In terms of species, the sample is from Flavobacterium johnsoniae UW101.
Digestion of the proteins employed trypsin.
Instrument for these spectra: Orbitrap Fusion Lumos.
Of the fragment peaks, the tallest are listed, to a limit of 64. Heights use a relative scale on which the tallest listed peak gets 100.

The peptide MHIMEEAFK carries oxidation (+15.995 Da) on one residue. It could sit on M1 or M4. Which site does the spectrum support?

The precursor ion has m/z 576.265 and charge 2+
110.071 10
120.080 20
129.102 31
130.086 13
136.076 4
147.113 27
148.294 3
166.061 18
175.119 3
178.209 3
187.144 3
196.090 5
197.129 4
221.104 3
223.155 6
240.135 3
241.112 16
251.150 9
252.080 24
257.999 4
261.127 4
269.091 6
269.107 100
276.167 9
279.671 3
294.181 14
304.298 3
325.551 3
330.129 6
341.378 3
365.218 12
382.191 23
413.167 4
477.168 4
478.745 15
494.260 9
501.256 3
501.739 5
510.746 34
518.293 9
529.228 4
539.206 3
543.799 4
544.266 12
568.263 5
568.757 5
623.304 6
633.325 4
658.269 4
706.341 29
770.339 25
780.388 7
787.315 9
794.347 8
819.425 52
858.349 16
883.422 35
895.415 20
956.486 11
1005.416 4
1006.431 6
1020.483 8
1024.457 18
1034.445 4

MHIM[+15.9949]EEAFK, modified at M4. With the modification on M4 there is a fit to b2+ at 269.107, y8++ at 510.746 and y7+ at 883.422; with it on M1 there is not.

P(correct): 99%
Matched peaks: 147.113 y1+; 294.181 y2+; 365.218 y3+; 494.260 y4+; 623.304 y5+; 770.339 y6+; 883.422 y7+; 1020.483 y8+; 510.746 y8++; 269.107 b2+; 382.191 b3+; 529.228 b4+; 658.269 b5+; 787.315 b6+; 858.349 b7+; 1005.416 b8+; 129.102 y1-H2O+; 130.086 y1-NH3+; 706.341 y6-CH4SO+; 819.425 y7-CH4SO+; 956.486 y8-CH4SO+; 478.745 y8-CH4SO++; 501.739 y8-H2O++; 794.347 b7-CH4SO+; 241.112 a2+; 544.266 prec-CH4SO++; 223.155 internal HI-CO; 251.150 internal HI; 261.127 internal IM[+15.9949]; 330.129 internal EEA; 477.168 internal M[+15.9949]EEA; 110.071 imm H; 120.080 imm F
Likely interfering peptide: KEDFDIETR, charge 2, m/z 576.78; its peaks: 175.119 y1+; 276.167 y2+; 518.293 y4+; 633.325 y5+; 780.388 y6+; 895.415 y7+; 1024.457 y8+